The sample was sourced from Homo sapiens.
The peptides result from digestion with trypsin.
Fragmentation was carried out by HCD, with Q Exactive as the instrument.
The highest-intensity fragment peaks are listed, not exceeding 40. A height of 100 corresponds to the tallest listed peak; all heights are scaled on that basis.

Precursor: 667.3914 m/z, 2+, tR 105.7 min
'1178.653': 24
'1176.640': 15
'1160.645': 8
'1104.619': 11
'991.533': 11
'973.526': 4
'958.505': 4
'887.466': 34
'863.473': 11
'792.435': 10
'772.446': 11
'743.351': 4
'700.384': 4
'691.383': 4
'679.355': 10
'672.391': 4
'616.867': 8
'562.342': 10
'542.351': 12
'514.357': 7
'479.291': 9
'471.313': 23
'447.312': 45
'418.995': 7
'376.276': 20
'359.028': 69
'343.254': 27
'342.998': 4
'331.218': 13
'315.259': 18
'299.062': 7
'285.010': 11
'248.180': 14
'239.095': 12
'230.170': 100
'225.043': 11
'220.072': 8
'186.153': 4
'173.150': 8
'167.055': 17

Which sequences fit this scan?
(+229.16)-LQATEDAK(+229.16)
Chance of being right: 0.99

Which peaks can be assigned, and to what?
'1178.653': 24 unknown
'1176.640': 15 unknown
'1160.645': 8 unknown
'1104.619': 11 unknown
'991.533': 11 y_7
'973.526': 4 y_7-H2O
'958.505': 4 b_7
'887.466': 34 b_6
'863.473': 11 y_6
'792.435': 10 y_5
'772.446': 11 b_5
'743.351': 4 unknown
'700.384': 4 unknown
'691.383': 4 y_4
'679.355': 10 unknown
'672.391': 4 unknown
'616.867': 8 unknown
'562.342': 10 y_3
'542.351': 12 b_3
'514.357': 7 a_3
'479.291': 9 unknown
'471.313': 23 b_2
'447.312': 45 y_2
'418.995': 7 unknown
'376.276': 20 y_1
'359.028': 69 unknown
'343.254': 27 b_1
'342.998': 4 unknown
'331.218': 13 unknown
'315.259': 18 a_1
'299.062': 7 unknown
'285.010': 11 unknown
'248.180': 14 unknown
'239.095': 12 unknown
'230.170': 100 tag ion
'225.043': 11 unknown
'220.072': 8 unknown
'186.153': 4 unknown
'173.150': 8 unknown
'167.055': 17 unknown

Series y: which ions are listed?
y1, y2, y3, y4, y5, y6 and y7.

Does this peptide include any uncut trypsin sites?
No, none.

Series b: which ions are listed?
b1, b2, b3, b5, b6 and b7.